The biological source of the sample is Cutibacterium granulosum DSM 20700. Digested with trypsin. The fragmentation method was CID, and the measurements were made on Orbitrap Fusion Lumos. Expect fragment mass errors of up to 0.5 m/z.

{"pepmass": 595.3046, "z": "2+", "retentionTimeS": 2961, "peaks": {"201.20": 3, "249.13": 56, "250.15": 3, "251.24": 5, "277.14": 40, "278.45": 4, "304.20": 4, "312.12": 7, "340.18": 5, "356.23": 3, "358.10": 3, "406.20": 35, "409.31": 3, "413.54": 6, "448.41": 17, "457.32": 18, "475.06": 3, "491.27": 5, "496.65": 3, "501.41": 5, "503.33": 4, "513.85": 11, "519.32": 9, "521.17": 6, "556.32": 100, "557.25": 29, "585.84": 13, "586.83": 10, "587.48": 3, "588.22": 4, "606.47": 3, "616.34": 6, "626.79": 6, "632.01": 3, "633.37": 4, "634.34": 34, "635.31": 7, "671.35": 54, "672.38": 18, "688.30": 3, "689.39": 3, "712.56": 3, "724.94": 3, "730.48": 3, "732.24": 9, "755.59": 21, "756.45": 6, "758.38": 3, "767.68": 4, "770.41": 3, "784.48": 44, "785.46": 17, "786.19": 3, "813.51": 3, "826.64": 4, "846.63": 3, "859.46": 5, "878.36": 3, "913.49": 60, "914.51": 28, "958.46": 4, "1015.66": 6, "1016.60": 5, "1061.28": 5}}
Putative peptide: YLELDPFHR
Match confidence: confident, 99%
Modified residues: none
Elemental formula: C56H80N14O15
Theoretical neutral mass: 1188.5928 Da
Precursor mass error: +1.6 ppm
Intensity explained: 76%
Cleavages seen: 7 of 8
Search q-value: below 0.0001
Order not fixed by the main ion series: P6-F7
Ions assigned:
| m/z | ion |
|---|---|
| 312.12 | y2 |
| 556.32 | y4 |
| 671.35 | y5 |
| 784.48 | y6 |
| 913.49 | y7 |
| 457.32 | y7^2 |
| 513.85 | y8^2 |
| 277.14 | b2 |
| 406.20 | b3 |
| 519.32 | b4 |
| 634.34 | b5 |
| 878.36 | b7 |
| 1015.66 | b8 |
| 448.41 | y7-H2O^2 |
| 616.34 | b5-H2O |
| 249.13 | a2 |
| 491.27 | a4 |
| 557.25 | y4+i |
| 635.31 | b5+i |
| 672.38 | y5+i |
| 785.46 | y6+i |
| 914.51 | y7+i |
| 1016.60 | b8+i |